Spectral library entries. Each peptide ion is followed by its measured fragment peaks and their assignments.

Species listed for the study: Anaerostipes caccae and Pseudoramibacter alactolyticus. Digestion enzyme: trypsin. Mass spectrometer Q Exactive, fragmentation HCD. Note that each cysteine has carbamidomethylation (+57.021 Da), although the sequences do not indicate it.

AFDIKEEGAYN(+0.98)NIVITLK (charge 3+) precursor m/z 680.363
[573.398,100] y5+
[191.118,88] a2+
[361.245,74] y3+
[207.113,67]
[662.333,66]
[474.332,55] y4+
[334.139,50] b3+
[213.124,49]
[915.555,49] y8+
[961.466,46] b9+
[515.249,44]
[938.468,43] b17-NH3++
[201.123,40]
[800.526,39] y7+
[925.551,36]
[686.481,36] y6+
[244.166,35]
[1190.582,34]
[147.112,33] y1+
[296.197,33] VIT-H2O internal
[1078.615,31] y9+
[775.439,29]
[890.436,29] b8+
[790.423,28]
[926.531,27]
[219.113,27] b2+
[1239.562,27] b11+
[1021.457,27]
[760.376,27]
[215.140,25]
[260.197,25] y2+
[288.202,25]
[314.207,24] VIT internal
[235.108,22]
[902.962,22]
[318.146,21]
[1004.524,21]
[711.854,21]
[1354.593,21]
[213.159,20]
[743.368,20]
[197.128,19]
[185.164,18]
[557.298,17] b5-H2O+
[240.134,17]
[695.850,17]
[173.128,17]
[655.313,17]
[187.144,17]
[845.455,17]
[447.222,17] b4+
[796.940,16] y14++
[776.886,16]
[325.181,16]
[1006.510,16]
[173.092,16]
[560.281,16]
[903.495,15]
[645.325,15]
[171.112,15]
[1102.516,15]
[1068.618,15]
[889.485,15]
[242.186,15] y2-H2O+
[797.420,14]
[228.135,14]
[898.524,14] y8-NH3+
[393.140,14] YN(+0.98)N internal
[486.254,14] DIKE internal
[185.127,14]
[991.504,14]
[327.202,14] NIV internal
[1098.598,14]
[243.133,13]
[871.405,13]
[704.359,13] b6+
[755.387,13]
[886.435,13]
[263.104,13]
[906.421,13]
[711.441,13]
[157.133,12]
[343.161,12] N(+0.98)NI internal
[336.156,12]
[249.161,12]
[649.349,12]
[671.525,11]
[670.840,11]
[230.078,11]
[442.229,11] N(+0.98)NIV internal
[183.147,11]
[579.634,11]
[175.119,11]
[348.238,11]
[327.167,11]
[235.814,10]
[491.756,10]
[191.104,10]
[143.118,9]
[226.117,9]
Estimated confidence: highly likely, 95%

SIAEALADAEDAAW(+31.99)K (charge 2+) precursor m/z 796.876
[173.129,100] a2+
[201.123,79] b2+
[129.102,56] y1-H2O+
[272.124,56] AEA internal
[136.076,53]
[201.086,46]
[347.171,43] y2-H2O+
[147.113,42] y1+
[1008.417,39] y9+
[120.080,32]
[454.232,30] b5-H2O+
[272.160,28] b3+
[401.204,25] b4+
[244.164,25] a3+
[1121.520,24] y10+
[201.066,23]
[937.394,20] y8+
[472.239,20] b5+
[110.071,19]
[185.128,18]
[1192.561,18] y11+
[254.150,18] b3-H2O+
[173.092,17]
[175.087,16]
[436.220,16] y3+
[387.150,15] ADAE internal
[817.427,15]
[1029.519,15]
[573.213,14]
[249.159,14]
[175.118,14]
[1193.518,14]
[341.147,13]
[553.268,13]
[228.135,13]
[314.171,13] IAE internal
[1511.741,13]
[227.102,12]
[731.369,12]
[373.207,12] a4+
[147.075,12]
[644.256,11]
[226.154,11]
[383.192,11] b4-H2O+
[169.132,11]
[503.575,11]
[720.827,11]
[268.166,11]
[185.092,11]
[484.165,11]
[243.134,11]
[229.117,11]
[365.182,11] y2+
[630.727,11]
[570.339,10]
[612.320,10]
[643.370,10]
[157.132,10]
[502.177,10]
[130.085,10] y1-NH3+
[411.722,10]
[173.116,9]
[169.097,9]
[541.352,9]
[316.116,9] DAE internal
[215.138,9]
[256.165,9] ALA internal
[410.477,9]
[289.488,9]
[186.123,8]
[262.151,8]
[209.127,8]
[128.070,8]
[130.065,8]
[183.113,8] b2-H2O+
[197.128,8]
[136.083,7]
[183.148,7]
[155.081,7]
[143.118,7]
[258.146,7]
[171.111,7]
[158.092,7]
[130.050,6]
[153.053,6]
Estimated confidence: highly likely, 90%